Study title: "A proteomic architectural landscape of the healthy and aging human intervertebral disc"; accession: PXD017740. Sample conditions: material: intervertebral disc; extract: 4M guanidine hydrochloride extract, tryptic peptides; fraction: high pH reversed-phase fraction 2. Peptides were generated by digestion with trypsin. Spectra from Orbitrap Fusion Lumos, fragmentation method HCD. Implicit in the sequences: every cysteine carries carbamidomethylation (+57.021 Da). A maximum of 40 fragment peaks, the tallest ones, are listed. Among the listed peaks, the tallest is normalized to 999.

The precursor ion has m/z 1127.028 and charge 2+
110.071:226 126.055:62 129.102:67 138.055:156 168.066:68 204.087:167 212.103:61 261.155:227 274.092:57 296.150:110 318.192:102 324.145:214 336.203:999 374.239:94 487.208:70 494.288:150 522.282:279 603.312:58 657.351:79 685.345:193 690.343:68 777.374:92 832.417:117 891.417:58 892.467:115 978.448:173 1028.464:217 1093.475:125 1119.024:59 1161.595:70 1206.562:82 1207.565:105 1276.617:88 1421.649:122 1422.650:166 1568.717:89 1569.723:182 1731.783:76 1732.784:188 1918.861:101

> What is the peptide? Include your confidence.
{"VVHWYFSQLDSNSSNDINK": 0.99}

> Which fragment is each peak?
y2 = 261.155, y3 = 374.239, y5 = 603.312, y6 = 690.343, y7 = 777.374, y8 = 891.417, y9 = 978.448, y10 = 1093.475, y11 = 1206.562, y13 = 1421.649, y14 = 1568.717, y15 = 1731.783, b3 = 336.203, b4 = 522.282, b5 = 685.345, b6 = 832.417, y1-H2O = 129.102, b3-H2O = 318.192, a4 = 494.288, a5 = 657.351, HW-CO internal = 296.150, HW internal = 324.145, HWY internal = 487.208, H immonium = 110.071, y11 iso1 = 1207.565, y13 iso1 = 1422.650

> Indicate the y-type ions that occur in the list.
y2, y3, y5, y6, y7, y8, y9, y10, y11, y13, y14 and y15.

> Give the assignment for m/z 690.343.
The annotation at m/z 690.343 is y6, which stands for the last 6 residues (SNDINK), charge 1+.